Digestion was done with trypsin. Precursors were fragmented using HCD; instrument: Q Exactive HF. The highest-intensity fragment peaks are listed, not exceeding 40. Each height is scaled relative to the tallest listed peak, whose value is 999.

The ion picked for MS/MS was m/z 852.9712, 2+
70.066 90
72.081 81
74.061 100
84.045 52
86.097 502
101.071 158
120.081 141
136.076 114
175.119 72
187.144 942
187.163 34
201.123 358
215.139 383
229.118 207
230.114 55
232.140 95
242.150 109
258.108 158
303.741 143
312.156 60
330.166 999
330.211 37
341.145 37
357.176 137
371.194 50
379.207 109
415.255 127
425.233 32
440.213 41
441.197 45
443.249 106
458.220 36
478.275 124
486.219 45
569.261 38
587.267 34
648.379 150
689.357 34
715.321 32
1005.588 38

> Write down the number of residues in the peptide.
The peptide is 15 residues long.

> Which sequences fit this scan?
TIDIQEPFLGIVFGR
Chance of being right: 0.99

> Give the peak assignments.
y_1 at 175.119, y_2 at 232.140, y_3 at 379.207, y_4 at 478.275, y_6 at 648.379, y_9 at 1005.588, b_2 at 215.139, b_3 at 330.166, b_4 at 443.249, b_3-H2O at 312.156, b_4-H2O at 425.233, a_1 at 74.061, a_2 at 187.144, a_4 at 415.255, int ID-CO at 201.123, int ID at 229.118, int QE-CO at 230.114, int IQ at 242.150, int QE at 258.108, int DIQ at 357.176, int IQE at 371.194, int DIQE at 486.219, imm(P) at 70.066, imm(V) at 72.081, imm(E-H2O) at 84.045, imm(L/I) at 86.097, imm(Q) at 101.071, imm(F) at 120.081